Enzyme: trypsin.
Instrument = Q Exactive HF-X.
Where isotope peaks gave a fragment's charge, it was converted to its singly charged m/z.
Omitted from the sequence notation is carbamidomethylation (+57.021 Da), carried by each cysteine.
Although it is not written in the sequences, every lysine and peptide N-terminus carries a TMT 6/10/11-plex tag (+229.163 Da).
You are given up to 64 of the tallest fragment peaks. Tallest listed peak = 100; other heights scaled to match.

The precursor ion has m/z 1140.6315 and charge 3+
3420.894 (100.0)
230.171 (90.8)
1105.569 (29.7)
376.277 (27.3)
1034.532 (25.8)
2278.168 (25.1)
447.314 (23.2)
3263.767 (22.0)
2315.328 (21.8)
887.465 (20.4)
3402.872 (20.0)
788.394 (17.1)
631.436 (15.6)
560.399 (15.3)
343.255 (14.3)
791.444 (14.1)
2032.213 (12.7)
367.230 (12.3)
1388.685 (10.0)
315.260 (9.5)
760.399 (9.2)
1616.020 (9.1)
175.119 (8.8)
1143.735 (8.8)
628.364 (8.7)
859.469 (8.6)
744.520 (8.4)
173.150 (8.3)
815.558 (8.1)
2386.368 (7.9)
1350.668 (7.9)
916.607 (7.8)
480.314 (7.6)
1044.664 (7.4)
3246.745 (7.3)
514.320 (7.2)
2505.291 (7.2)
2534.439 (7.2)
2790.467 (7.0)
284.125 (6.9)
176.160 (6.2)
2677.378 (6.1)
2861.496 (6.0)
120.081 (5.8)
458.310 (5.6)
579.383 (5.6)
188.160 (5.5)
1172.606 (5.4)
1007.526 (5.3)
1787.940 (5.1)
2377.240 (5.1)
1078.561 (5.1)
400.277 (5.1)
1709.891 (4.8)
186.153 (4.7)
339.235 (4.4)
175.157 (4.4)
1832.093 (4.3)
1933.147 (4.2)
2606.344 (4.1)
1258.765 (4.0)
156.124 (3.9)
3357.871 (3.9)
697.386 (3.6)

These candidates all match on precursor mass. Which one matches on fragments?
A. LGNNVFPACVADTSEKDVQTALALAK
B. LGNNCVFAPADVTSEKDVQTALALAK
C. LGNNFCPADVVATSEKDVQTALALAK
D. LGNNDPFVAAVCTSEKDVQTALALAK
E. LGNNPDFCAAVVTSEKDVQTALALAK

Answer: B (LGNNCVFAPADVTSEKDVQTALALAK).

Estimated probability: 99%
Fragment annotation: 376.277 = y1; 447.314 = y2; 560.399 = y3; 631.436 = y4; 744.520 = y5; 815.558 = y6; 916.607 = y7; 1044.664 = y8; 1143.735 = y9; 1258.765 = y10; 1616.020 = y11; 1832.093 = y13; 1933.147 = y14; 2032.213 = y15; 2315.328 = y18; 2386.368 = y19; 343.255 = b1; 400.277 = b2; 514.320 = b3; 628.364 = b4; 788.394 = b5; 887.465 = b6; 1034.532 = b7; 1105.569 = b8; 1388.685 = b11; 315.260 = a1; 760.399 = a5; 859.469 = a6; 284.125 = internal-PAD; 120.081 = imm(F); 230.171 = intact tag